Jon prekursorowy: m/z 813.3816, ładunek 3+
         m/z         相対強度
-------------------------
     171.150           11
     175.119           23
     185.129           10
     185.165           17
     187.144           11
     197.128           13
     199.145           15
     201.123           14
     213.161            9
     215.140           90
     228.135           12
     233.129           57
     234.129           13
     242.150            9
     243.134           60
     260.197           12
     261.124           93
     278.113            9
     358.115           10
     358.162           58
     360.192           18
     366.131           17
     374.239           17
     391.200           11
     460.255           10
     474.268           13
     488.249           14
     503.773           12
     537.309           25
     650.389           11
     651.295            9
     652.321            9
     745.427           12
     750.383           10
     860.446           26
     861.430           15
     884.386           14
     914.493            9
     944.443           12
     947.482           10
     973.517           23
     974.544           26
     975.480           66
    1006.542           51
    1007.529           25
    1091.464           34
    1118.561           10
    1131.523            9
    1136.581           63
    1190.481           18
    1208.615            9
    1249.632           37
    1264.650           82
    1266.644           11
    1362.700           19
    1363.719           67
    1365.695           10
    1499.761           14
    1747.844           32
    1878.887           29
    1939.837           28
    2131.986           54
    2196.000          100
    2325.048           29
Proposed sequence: IEDMAMM[+15.9949]THLNEPC[+57.0215]VLYNLK - 65% or IEDMAM[+15.9949]MTHLNEPC[+57.0215]VLYNLK - 35%
The doubt is over which residue is modified.
Observed mass: 2437.123 Da
Ions assigned under the best match:
260.197: y2
374.239: y3
537.309: y4
650.389: y5
1006.542: y8
503.773: y8^2+
1249.632: y10
1362.700: y11
1499.761: y12
750.383: y12^2+
1747.844: y14
1878.887: y15
975.480: y16^2+
2196.000: y18
2325.048: y19
243.134: b2
358.162: b3
1118.561: y9-NH3
215.140: a2
185.165: int VL-CO
213.161: int VL
228.135: int LN
278.113: int YN
391.200: int LYN

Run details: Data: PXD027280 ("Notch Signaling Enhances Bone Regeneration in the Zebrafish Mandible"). Species sampled: Danio rerio. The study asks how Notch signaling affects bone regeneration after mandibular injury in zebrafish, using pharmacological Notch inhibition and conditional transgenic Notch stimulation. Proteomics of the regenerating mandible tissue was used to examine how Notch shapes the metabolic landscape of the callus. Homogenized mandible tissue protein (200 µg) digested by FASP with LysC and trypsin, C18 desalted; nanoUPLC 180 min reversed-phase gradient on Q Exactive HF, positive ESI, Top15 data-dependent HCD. Cleaved with trypsin. Data were collected on Q Exactive HF. Note that fragments of known charge are reported as if singly charged.